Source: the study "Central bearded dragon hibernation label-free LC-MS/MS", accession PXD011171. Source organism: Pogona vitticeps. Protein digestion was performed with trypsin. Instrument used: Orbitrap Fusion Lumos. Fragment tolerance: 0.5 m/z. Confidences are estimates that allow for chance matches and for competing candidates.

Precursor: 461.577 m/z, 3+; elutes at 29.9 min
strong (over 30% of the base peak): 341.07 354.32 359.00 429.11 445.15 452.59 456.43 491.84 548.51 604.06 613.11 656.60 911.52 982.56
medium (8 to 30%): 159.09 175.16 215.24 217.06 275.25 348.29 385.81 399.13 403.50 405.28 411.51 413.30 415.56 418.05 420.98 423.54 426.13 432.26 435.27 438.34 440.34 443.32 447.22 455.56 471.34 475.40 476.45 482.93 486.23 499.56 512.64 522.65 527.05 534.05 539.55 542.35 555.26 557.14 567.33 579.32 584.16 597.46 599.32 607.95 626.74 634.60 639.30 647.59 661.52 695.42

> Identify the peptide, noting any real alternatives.
  ASEIASEKEYKK - 99%

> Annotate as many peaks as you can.
| m/z | ion |
|---|---|
| 656.60 | y11++ |
| 548.51 | y9++ |
| 982.56 | y8+ |
| 613.11 | y10++ |
| 491.84 | y8++ |
| 911.52 | y7+ |
| 456.43 | y7++ |
| 695.42 | y5+ |
| 438.34 | y3+ |
| 159.09 | b2+ |
| 567.33 | y4+ |
| 348.29 | y5++ |
| 275.25 | y2+ |

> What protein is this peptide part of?
Nebulette isoform X1 (NEBL, A0A6J0UBW4), residues 584 to 595.